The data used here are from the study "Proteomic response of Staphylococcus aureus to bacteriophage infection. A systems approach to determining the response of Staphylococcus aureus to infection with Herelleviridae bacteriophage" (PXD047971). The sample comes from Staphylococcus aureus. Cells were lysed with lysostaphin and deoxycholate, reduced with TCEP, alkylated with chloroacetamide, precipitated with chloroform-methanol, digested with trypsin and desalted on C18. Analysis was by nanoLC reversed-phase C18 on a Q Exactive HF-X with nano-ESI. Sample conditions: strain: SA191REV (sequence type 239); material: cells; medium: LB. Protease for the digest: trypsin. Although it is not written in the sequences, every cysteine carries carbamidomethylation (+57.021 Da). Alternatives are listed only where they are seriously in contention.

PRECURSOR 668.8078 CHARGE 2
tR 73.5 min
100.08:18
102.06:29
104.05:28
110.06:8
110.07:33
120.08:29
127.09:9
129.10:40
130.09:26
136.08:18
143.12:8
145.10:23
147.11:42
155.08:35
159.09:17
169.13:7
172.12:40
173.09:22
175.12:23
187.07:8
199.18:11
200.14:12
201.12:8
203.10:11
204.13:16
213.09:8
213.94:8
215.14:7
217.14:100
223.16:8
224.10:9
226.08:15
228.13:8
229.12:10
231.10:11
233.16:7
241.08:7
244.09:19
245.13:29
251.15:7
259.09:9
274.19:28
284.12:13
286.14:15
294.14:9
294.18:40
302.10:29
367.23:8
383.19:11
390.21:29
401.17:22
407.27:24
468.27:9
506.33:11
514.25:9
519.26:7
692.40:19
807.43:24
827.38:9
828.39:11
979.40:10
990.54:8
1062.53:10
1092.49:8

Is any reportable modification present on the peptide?
No.

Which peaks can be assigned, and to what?
ion	m/z
y1+ +K	147.11
y2+ +G	204.13
y3+ +W	390.21
y4+ +E	519.26
y8+	979.40
y9+ +L	1092.49
b2+ +ML	245.13
y1-H2O+	129.10
y1-NH3+	130.09
a2+	217.14
imm. E	102.06
imm. M	104.05
imm. W	159.09

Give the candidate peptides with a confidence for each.
MLLSDEEEWGK
Conf.: almost certain, 99%